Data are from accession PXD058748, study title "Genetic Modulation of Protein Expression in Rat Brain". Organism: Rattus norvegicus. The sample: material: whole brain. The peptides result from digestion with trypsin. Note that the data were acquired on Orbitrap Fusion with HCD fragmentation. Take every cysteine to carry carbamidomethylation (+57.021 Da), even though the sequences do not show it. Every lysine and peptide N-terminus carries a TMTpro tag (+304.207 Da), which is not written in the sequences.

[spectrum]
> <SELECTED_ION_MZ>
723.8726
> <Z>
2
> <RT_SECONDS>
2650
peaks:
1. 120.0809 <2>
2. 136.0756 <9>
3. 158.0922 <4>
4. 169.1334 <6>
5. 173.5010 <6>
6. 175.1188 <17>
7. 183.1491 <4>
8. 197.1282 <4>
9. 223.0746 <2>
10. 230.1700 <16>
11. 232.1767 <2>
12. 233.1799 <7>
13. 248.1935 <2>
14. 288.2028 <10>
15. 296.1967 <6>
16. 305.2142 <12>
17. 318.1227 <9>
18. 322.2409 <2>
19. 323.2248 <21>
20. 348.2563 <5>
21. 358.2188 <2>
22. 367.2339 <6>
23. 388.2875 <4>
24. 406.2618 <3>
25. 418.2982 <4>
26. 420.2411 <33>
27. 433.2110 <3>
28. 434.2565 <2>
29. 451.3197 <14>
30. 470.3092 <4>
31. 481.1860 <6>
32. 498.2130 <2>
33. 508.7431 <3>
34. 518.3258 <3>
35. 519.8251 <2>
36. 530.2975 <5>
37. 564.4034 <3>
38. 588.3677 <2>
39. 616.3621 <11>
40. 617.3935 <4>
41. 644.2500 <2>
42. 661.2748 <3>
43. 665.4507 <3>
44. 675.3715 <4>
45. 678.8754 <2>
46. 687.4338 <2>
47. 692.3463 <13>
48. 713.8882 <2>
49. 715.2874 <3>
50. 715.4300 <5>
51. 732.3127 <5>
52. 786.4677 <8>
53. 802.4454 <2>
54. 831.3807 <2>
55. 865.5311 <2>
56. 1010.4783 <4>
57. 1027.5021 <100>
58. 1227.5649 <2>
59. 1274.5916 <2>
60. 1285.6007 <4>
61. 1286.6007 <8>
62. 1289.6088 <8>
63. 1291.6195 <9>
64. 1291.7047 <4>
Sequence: DPVVAYYCR (confident)
Chemical formula: C59[13C]7H100N14[15N]2O18S
Theoretical neutral mass: 1445.7298 Da
Precursor mass error: +0.6 ppm
Cleavages seen: 6 of 8
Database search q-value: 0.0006
Protein's organism: Rattus norvegicus
Neutral mass: 1445.731 Da
Stretches of unproven order: P2-V3, Y7-C8
Marked peaks:
imm Y: 136.0756
y1-NH3: 158.0922
int PV-CO: 169.1334
y1: 175.1188
int PV: 197.1282
int PVV: 296.1967
intact tag: 305.2142
y2-NH3: 318.1227
int PVVA: 367.2339
b1: 420.2411
y3-NH3: 481.1860
y3: 498.2130
int PVVAY: 530.2975
a3: 588.3677
b3: 616.3621
y4-NH3: 644.2500
y4: 661.2748
a4: 687.4338
y5-NH3: 715.2874
b4: 715.4300
y5: 732.3127
b5: 786.4677
y6: 831.3807
y8-NH3: 1010.4783
y8: 1027.5021